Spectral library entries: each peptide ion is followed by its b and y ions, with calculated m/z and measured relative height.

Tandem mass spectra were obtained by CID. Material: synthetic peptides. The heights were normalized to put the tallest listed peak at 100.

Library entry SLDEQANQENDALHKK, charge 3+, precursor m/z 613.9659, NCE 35
201.123; 36 b2 | 263.179; 1 y4^2+ | 275.208; 2 y2 | 298.698; 7 y5^2+ | 316.150; 20 b3 | 356.211; 2 y6^2+ | 412.267; 4 y3 | 413.233; 6 y7^2+ |
445.193; 11 b4 | 477.754; 4 y8^2+ | 525.351; 3 y4 | 541.783; 11 y9^2+ | 573.251; 12 b5 | 596.388; 28 y5 | 598.805; 25 y10^2+ | 634.323; 68 y11^2+ |
644.289; 6 b6 | 698.352; 60 y12^2+ | 711.415; 3 y6 | 758.332; 1 b7 | 762.874; 100 y13^2+ | 783.345; 4 b14^2+ | 820.387; 9 y14^2+ | 825.458; 5 y7 |
847.392; 6 b15^2+ | 876.929; 8 y15^2+ | 886.390; 2 b8 | 954.500; 1 y8 | 1015.433; 1 b9 | 1082.559; 1 y9 | 1129.476; 1 b10 | 1196.602; 1 y10 |
1244.503; 2 b11 | 1267.639; 1 y11 | 1315.540; 1 b12 | 1395.698; 1 y12 | 1428.624; 1 b13

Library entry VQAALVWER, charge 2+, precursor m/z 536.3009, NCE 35
175.119; 2 y1 | 228.134; 27 b2 | 299.171; 13 b3 | 304.162; 4 y2 | 370.208; 8 b4 | 387.219; 1 y6^2+ | 483.293; 13 b5 | 486.767; 7 y8^2+ |
490.241; 25 y3 | 582.361; 13 b6 | 589.309; 26 y4 | 702.393; 20 y5 | 768.440; 3 b7 | 773.430; 23 y6 | 844.468; 100 y7 | 897.483; 3 b8 |
972.526; 1 y8

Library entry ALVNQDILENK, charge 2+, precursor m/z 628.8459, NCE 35
185.128; 9 b2 | 261.156; 29 y2 | 284.197; 16 b3 | 366.200; 1 y6^2+ | 390.198; 35 y3 | 398.240; 6 b4 | 430.230; 2 y7^2+ | 487.251; 14 y8^2+ |
503.282; 60 y4 | 526.298; 15 b5 | 536.785; 100 y9^2+ | 593.327; 10 y10^2+ | 616.366; 15 y5 | 641.325; 7 b6 | 731.393; 45 y6 | 754.409; 23 b7 |
859.452; 28 y7 | 867.493; 25 b8 | 973.495; 96 y8 | 996.536; 21 b9 | 1072.563; 38 y9 | 1110.579; 5 b10 | 1185.647; 1 y10

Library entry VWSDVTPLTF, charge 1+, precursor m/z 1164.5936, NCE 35
373.187; 1 b3 | 380.218; 1 y3 | 477.271; 92 y4 | 488.214; 7 b4 | 578.318; 47 y5 | 587.282; 5 b5 | 677.387; 3 y6 | 688.330; 56 b6 |
785.383; 4 b7 | 792.414; 3 y7 | 879.446; 11 y8 | 898.467; 48 b8 | 999.515; 100 b9 | 1065.525; 2 y9

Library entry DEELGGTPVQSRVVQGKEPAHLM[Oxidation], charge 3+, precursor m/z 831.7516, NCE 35
245.077; 2 b2 | 279.137; 1 y2 | 357.168; 1 y6^2+ | 374.119; 10 b3 | 416.196; 1 y3 | 421.215; 1 y7^2+ | 449.726; 1 y8^2+ | 487.203; 3 b4 |
487.233; 3 y4 | 513.755; 1 y9^2+ | 544.225; 2 b5 | 563.290; 1 y10^2+ | 584.286; 6 y5 | 601.246; 1 b6 | 612.824; 1 y11^2+ | 635.307; 1 b12^2+ |
690.874; 1 y12^2+ | 702.294; 7 b7 | 713.329; 3 y6 | 734.376; 6 b14^2+ | 734.390; 6 y13^2+ | 798.405; 5 b15^2+ | 798.420; 5 y14^2+ | 841.424; 1 y7 |
847.954; 1 y15^2+ | 890.963; 1 b17^2+ | 896.480; 74 y16^2+ | 898.415; 7 b9 | 898.445; 7 y8 | 947.004; 13 y17^2+ | 955.484; 5 b18^2+ | 975.515; 28 y18^2+ |
1004.011; 100 b19^2+ | 1004.026; 100 y19^2+ | 1026.474; 3 b10 | 1026.504; 3 y9 | 1039.529; 1 b20^2+ | 1060.568; 26 y20^2+ | 1108.059; 12 b21^2+ | 1113.506; 1 b11 |
1125.089; 8 y21^2+ | 1125.572; 8 y10 | 1164.601; 3 b22^2+ | 1189.610; 1 y22^2+ | 1224.641; 1 y11 | 1269.607; 1 b12 | 1368.675; 1 b13 | 1467.744; 1 b14 |
1467.774; 1 y13 | 1595.802; 1 b15 | 1595.832; 1 y14 | 1652.824; 1 b16

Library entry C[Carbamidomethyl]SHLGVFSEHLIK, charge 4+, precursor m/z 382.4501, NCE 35
147.113; 14 y1 | 187.144; 2 y3^2+ | 193.068; 4 b3^2+ | 213.799; 1 y5^3+ | 242.810; 2 y6^3+ | 248.070; 2 b2 | 249.610; 4 b4^2+ | 255.674; 20 y4^2+ |
260.197; 10 y2 | 278.121; 12 b5^2+ | 291.832; 29 y7^3+ | 320.195; 5 y5^2+ | 324.855; 7 y8^3+ | 327.655; 7 b6^2+ | 363.711; 59 y6^2+ | 373.281; 38 y3 |
385.129; 10 b3 | 385.506; 10 b10^3+ | 401.189; 6 b7^2+ | 423.201; 45 b11^3+ | 427.243; 15 y11^3+ | 437.245; 78 y7^2+ | 444.705; 5 b8^2+ | 456.254; 44 y12^3+ |
486.779; 22 y8^2+ | 498.213; 14 b4 | 509.227; 8 b9^2+ | 510.340; 12 y4 | 515.290; 100 y9^2+ | 555.234; 8 b5 | 571.832; 7 y10^2+ | 577.756; 15 b10^2+ |
634.298; 17 b11^2+ | 639.382; 6 y5 | 640.362; 3 y11^2+ | 654.303; 8 b6 | 690.840; 1 b12^2+ | 726.414; 10 y6 | 801.371; 1 b7 | 873.483; 6 y7 |
888.403; 1 b8 | 1017.446; 1 b9

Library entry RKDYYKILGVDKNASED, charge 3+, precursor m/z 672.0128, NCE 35
263.087; 3 y2 | 282.150; 1 b4^2+ | 285.203; 1 b2 | 332.151; 2 y6^2+ | 350.119; 3 y3 | 363.682; 1 b5^2+ | 400.230; 12 b3 | 421.157; 1 y4 |
427.730; 32 b6^2+ | 439.199; 2 y8^2+ | 484.272; 50 b7^2+ | 524.251; 4 y10^2+ | 535.199; 3 y5 | 540.814; 100 b8^2+ | 563.294; 6 b4 | 569.324; 30 b9^2+ |
618.859; 37 b10^2+ | 644.841; 5 y12^2+ | 663.294; 32 y6 | 676.372; 5 b11^2+ | 726.357; 19 b5 | 726.372; 19 y13^2+ | 740.420; 10 b12^2+ | 778.321; 20 y7 |
797.441; 6 b13^2+ | 807.904; 9 y14^2+ | 832.960; 36 b14^2+ | 854.452; 24 b6 | 865.418; 4 y15^2+ | 876.476; 34 b15^2+ | 877.390; 20 y8 | 929.465; 3 y16^2+ |
934.411; 62 y9 | 940.997; 17 b16^2+ | 967.536; 9 b7 | 1047.495; 28 y10 | 1080.620; 4 b8 | 1137.641; 1 b9 | 1160.579; 7 y11 | 1236.710; 1 b10 |
1288.674; 1 y12 | 1351.737; 1 b11 | 1479.832; 1 b12